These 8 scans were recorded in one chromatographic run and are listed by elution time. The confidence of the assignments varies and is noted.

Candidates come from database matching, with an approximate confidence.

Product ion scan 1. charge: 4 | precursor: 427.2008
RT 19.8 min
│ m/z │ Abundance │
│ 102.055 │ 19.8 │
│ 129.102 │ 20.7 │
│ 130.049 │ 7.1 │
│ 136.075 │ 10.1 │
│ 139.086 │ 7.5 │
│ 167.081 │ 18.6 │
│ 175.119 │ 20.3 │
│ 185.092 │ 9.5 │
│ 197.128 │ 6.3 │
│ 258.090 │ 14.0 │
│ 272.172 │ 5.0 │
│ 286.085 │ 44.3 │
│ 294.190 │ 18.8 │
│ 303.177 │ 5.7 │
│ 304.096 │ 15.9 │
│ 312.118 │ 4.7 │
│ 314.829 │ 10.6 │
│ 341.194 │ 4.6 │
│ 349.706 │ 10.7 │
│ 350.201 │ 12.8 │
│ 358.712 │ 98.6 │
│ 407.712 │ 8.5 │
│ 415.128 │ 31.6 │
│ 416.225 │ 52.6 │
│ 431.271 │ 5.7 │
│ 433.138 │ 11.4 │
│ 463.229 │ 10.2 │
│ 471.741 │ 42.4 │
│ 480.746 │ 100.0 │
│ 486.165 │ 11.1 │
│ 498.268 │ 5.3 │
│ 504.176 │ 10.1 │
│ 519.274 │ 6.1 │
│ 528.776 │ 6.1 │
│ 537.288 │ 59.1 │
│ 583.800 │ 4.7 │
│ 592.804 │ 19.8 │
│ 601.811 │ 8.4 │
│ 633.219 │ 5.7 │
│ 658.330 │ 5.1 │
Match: (+43.01)-EMEAELEDERKQR 75%
Peak assignments: y1+ = 175.119; y2+ = 303.177; y3+ = 431.271; y4++ = 294.190; y5++ = 358.712; y6++ = 416.225; y7++ = 480.746; y8++ = 537.288; y9++ = 601.811; b2+ = 304.096; b3+ = 433.138; b4+ = 504.176; b5+ = 633.219; y5-H2O++ = 349.706; y5-NH3++ = 350.201; y6-NH3++ = 407.712; y7-H2O++ = 471.741; y8-NH3++ = 528.776; y9-H2O++ = 592.804; b2-H2O+ = 286.085; b3-H2O+ = 415.128; b4-H2O+ = 486.165; imm E = 102.055

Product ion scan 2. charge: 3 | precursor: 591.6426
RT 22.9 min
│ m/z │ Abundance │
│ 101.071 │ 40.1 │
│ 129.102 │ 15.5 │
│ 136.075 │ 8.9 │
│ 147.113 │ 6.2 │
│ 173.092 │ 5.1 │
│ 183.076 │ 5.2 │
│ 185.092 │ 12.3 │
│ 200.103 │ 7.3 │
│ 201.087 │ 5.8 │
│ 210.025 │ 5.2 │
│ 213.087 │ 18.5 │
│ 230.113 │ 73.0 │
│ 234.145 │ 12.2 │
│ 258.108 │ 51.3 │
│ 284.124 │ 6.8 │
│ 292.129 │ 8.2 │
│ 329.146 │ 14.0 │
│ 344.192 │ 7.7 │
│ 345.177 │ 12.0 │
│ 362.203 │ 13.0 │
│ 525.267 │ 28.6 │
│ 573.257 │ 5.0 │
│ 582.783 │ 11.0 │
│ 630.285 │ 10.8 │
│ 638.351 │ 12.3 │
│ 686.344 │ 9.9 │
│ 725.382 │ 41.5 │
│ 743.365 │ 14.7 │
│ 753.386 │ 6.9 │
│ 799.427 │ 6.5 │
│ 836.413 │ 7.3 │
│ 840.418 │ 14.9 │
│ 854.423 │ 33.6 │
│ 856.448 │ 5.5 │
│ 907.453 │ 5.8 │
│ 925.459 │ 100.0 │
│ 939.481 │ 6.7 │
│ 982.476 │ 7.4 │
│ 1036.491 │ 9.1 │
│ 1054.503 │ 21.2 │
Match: ASRE(+57.02)EILAQAKENEK 15%; alternatively ASREE(+57.02)ILAQAKENEK 15%
Peak assignments (top candidate): y1+ = 147.113; b5+ = 630.285; b6+ = 743.365; b7+ = 856.448; y1-H2O+ = 129.102; y13-NH3++ = 799.427; imm Q = 101.071

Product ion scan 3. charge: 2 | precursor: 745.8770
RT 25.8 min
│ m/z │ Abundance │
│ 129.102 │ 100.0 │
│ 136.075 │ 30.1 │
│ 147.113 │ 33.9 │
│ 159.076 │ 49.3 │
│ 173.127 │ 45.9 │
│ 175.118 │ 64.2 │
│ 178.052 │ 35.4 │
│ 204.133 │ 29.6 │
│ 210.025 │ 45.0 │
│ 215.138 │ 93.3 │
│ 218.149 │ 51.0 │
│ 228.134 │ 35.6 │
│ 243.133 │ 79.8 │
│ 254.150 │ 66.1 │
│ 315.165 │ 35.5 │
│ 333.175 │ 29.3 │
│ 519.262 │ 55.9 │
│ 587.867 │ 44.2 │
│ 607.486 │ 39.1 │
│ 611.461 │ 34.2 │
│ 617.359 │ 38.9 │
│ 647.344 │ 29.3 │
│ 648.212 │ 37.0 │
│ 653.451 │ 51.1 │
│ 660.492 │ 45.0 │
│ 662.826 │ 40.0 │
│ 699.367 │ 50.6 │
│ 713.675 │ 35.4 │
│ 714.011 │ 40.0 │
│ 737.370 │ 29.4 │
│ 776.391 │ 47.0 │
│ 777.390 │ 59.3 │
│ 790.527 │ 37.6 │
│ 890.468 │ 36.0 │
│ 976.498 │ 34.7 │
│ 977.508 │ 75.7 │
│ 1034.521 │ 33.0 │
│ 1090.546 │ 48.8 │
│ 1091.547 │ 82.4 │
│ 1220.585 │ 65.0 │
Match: ASLENSLEE(+57.02)TKGR 50%; alternatively ASLENSLEETK(+57.02)GR 20%
Peak assignments (top candidate): y1+ = 175.118; y5+ = 647.344; y6+ = 776.391; y8+ = 976.498; y9+ = 1090.546; b2+ = 159.076; b3-H2O+ = 254.150

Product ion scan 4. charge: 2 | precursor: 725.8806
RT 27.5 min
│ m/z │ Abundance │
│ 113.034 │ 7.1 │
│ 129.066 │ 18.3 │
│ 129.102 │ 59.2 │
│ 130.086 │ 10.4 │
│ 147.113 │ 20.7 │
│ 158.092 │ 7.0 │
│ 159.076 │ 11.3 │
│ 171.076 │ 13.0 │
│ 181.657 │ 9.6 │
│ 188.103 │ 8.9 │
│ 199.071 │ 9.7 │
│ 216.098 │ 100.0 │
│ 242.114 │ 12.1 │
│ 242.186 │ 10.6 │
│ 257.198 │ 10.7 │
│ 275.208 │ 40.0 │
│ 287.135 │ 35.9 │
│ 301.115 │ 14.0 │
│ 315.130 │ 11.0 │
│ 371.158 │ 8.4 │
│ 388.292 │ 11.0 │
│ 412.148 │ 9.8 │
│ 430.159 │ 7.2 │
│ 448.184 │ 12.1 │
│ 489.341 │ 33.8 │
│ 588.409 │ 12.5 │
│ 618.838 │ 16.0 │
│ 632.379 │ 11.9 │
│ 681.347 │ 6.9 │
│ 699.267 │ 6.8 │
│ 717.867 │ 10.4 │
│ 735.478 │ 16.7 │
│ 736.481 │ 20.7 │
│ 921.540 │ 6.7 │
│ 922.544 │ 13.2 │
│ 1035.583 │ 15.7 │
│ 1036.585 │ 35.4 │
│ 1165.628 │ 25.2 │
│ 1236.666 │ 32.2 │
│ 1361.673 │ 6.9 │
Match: TNAENE(+57.02)FVTIKK 90%
Share of listed intensity explained: 63%
Cleavages seen: 10 of 11
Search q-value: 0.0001
Peak assignments: y1+ = 147.113; y2+ = 275.208; y3+ = 388.292; y4+ = 489.341; y5+ = 588.409; y6+ = 735.478; y7+ = 921.540; y8+ = 1035.583; b2+ = 216.098; b3+ = 287.135; y1-H2O+ = 129.102; y1-NH3+ = 130.086; y2-H2O+ = 257.198; b2-NH3+ = 199.071; a2+ = 188.103; internal IK = 242.186; internal NE(+57.02) = 301.115; internal NAE = 315.130; internal ENE(+57.02)-H2O = 412.148; internal ENE(+57.02) = 430.159; internal NE(+57.02)F = 448.184

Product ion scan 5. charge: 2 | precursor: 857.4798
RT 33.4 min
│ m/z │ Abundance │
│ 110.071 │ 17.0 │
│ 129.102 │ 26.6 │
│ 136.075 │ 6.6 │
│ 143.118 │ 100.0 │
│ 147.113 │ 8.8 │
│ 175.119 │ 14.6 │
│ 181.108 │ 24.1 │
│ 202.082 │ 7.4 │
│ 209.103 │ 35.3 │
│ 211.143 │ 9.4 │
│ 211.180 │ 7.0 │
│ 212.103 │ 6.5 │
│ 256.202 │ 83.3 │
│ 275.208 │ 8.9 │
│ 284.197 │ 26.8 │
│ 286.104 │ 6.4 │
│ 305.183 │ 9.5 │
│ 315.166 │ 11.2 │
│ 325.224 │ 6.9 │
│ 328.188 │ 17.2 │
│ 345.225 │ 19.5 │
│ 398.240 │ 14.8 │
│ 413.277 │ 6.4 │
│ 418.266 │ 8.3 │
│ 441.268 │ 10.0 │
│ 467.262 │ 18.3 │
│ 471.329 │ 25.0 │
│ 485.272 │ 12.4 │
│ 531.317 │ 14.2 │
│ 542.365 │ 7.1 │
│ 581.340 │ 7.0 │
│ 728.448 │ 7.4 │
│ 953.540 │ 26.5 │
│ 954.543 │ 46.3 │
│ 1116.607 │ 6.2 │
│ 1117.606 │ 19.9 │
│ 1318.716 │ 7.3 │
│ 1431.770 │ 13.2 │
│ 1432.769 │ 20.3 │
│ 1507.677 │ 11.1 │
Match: (+57.02)-LINSLYPEGQAPVKK 70%
Peak assignments: y1+ = 147.113; y2+ = 275.208; y4+ = 471.329; y5+ = 542.365; y9+ = 953.540; y10+ = 1116.607; b2+ = 284.197; b3+ = 398.240; b4+ = 485.272; y1-H2O+ = 129.102; b4-H2O+ = 467.262; a1+ = 143.118; a2+ = 256.202; internal NS = 202.082; internal INS = 315.166; internal PVK = 325.224; imm Y = 136.075

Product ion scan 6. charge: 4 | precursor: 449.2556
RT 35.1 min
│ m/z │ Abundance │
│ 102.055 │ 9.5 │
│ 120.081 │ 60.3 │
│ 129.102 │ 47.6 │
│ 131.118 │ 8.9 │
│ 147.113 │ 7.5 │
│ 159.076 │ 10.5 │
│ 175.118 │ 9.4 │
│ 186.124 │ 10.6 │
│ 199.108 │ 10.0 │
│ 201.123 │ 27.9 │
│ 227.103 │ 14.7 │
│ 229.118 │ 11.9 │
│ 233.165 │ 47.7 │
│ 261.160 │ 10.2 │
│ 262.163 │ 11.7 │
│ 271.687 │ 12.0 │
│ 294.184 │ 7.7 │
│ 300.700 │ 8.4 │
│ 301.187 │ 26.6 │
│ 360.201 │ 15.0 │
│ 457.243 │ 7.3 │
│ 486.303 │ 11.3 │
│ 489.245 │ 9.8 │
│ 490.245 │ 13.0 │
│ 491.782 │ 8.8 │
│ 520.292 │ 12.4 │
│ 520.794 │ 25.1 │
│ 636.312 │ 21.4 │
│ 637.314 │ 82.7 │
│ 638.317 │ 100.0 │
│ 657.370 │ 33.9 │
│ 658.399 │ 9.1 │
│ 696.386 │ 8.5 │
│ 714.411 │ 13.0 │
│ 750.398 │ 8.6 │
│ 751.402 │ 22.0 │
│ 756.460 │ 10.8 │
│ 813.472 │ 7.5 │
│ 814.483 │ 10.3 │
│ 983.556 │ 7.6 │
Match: VEGEIKVPEVDIK(+57.02)GPK 20%; alternatively VEGEIKVPEVD(+57.02)IKGPK 15%
Peak assignments (top candidate): y1+ = 147.113; y3+ = 301.187; y4+ = 486.303; y6+ = 714.411; y9++ = 520.292; b2+ = 229.118; y1-H2O+ = 129.102; a2+ = 201.123; imm E = 102.055

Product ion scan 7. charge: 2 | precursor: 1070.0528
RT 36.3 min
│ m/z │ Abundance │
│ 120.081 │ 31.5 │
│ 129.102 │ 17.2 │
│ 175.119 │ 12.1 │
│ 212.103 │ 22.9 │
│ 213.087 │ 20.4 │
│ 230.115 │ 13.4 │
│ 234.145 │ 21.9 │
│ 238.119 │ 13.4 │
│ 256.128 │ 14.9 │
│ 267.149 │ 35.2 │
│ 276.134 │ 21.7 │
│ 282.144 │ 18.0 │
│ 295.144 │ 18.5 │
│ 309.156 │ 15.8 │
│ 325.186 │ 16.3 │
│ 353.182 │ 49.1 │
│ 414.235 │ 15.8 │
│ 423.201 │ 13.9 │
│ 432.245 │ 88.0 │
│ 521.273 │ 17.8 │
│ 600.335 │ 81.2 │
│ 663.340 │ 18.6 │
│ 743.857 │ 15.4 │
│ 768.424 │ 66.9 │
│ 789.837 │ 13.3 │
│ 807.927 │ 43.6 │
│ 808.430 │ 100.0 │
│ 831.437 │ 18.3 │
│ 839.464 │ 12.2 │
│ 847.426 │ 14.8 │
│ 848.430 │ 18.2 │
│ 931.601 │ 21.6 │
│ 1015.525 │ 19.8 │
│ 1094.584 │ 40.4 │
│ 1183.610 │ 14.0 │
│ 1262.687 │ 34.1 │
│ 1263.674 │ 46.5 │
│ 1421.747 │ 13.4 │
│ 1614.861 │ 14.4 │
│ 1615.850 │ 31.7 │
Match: FFQTPPSAPAPASAPAPAPTSK at M+1 90%
Share of listed intensity explained: 72%
Cleavages seen: 10 of 21
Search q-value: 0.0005
Protein match: MICAL-like protein 2 (Micall2, Q3TN34)
Position in protein: 425-446
Peak assignments: y2+ = 234.145; y4+ = 432.245; y6+ = 600.335; y8+ = 768.424; y9+ = 839.464; y12+ = 1094.584; y14+ = 1262.687; y18+ = 1614.861; y18++ = 807.927; b2+ = 295.144; b3+ = 423.201; y1-H2O+ = 129.102; y4-H2O+ = 414.235; a2+ = 267.149; internal QT-H2O = 212.103; internal QT = 230.115; internal PSA-H2O = 238.119; internal PSA = 256.128; internal FQ = 276.134; internal PPS = 282.144; internal PPSA = 353.182; internal PPSAPA = 521.273; imm F = 120.081; y18++ 13C = 808.430

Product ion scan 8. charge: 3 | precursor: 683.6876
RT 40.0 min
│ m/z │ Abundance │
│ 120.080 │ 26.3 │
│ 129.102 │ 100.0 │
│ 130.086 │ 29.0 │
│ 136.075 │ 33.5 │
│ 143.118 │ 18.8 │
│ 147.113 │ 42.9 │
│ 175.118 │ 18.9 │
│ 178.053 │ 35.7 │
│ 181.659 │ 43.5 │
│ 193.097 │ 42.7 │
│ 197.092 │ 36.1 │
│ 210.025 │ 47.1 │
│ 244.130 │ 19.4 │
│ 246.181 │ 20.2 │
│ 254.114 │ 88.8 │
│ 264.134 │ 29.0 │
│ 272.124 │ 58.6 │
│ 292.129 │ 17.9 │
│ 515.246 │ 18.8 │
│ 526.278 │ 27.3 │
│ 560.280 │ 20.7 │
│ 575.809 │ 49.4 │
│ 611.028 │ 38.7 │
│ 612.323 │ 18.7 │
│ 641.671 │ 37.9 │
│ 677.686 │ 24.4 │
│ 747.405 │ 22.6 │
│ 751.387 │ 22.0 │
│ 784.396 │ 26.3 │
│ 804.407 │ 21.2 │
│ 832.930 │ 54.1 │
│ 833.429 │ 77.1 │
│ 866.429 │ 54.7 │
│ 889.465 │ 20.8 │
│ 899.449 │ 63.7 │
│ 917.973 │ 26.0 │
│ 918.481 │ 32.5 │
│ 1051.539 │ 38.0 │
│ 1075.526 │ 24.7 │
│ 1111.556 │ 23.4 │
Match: (+27.99)-VSGLGDKVDVGKDQEFTVK 85%
Share of listed intensity explained: 66%
Cleavages seen: 10 of 18
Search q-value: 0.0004
Protein match: Filamin-A (Flna, Q8BTM8)
Position in protein: 976-994
Peak assignments: y1+ = 147.113; y2+ = 246.181; y6+ = 751.387; y7+ = 866.429; y9+ = 1051.539; y9++ = 526.278; y10++ = 575.809; y14++ = 804.407; y15++ = 832.930; y16++ = 889.465; y17++ = 917.973; y17+++ = 612.323; b3+ = 272.124; b9+ = 899.449; y1-H2O+ = 129.102; y1-NH3+ = 130.086; b2-H2O+ = 197.092; b3-H2O+ = 254.114; a3+ = 244.130; precursor-H2O+++ = 677.686; imm F = 120.080; y15++ 13C = 833.429; y17++ 13C = 918.481

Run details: The sample was taken from Mus musculus. Experimental condition: material: keratinocytes; genotype: Cre-inducible TurboID-MAP3K1 transgenic. Proteolysis was carried out with trypsin. MS/MS on Orbitrap Eclipse, fragmentation by HCD.